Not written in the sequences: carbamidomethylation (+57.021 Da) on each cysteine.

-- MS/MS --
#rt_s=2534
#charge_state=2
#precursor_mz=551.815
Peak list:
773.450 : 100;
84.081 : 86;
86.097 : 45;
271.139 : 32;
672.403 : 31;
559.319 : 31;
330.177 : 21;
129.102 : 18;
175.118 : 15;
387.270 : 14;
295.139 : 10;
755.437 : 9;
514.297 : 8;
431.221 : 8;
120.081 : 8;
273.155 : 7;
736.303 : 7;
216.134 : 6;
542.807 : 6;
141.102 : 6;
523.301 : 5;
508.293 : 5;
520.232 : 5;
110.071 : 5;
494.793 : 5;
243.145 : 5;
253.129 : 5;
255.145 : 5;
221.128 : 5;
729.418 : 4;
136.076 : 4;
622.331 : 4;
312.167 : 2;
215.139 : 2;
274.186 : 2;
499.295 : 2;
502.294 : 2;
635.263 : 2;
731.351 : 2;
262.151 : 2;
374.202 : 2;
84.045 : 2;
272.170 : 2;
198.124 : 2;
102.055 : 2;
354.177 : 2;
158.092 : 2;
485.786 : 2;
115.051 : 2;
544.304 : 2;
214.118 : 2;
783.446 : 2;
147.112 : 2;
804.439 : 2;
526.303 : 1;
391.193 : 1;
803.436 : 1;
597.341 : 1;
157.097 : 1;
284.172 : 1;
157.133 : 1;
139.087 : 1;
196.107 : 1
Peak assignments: 175.118: y(1) +R, 274.186: y(2) +V, 387.270: y(3) +L, 502.294: y(4) +D, 559.319: y(5) +G, 672.403: y(6) +L, 773.450: y(7) +T, 508.293: y(8)^2 +K(gg), 330.177: b(2) +SK(gg), 431.221: b(3) +T, 544.304: b(4) +L, 158.092: y(1)-NH3, 755.437: y(7)-H2O, 499.295: y(8)-H2O^2, 312.167: b(2)-H2O, 526.303: b(4)-H2O, 542.807: p-H2O^2, 215.139: internal TL, 514.297: internal K(gg)TLG, 86.097: imm. L/I
Hits:
1. SK(gg)TLGDLVR [high, 99%]
PTMs: a diglycine remnant of ubiquitin on K2
Formula: C46H83N15O16
Share of listed intensity explained: 54%
Cleavages seen: 8 of 8
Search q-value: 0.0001

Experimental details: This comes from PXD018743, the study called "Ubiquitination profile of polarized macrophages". The biological material was derived from Mus musculus. Recorded for this sample: material: macrophages; treatment: vehicle (PBS); extract: K-ε-GG ubiquitin remnant peptide enrichment. Proteolysis: trypsin. Instrument: Q Exactive, HCD.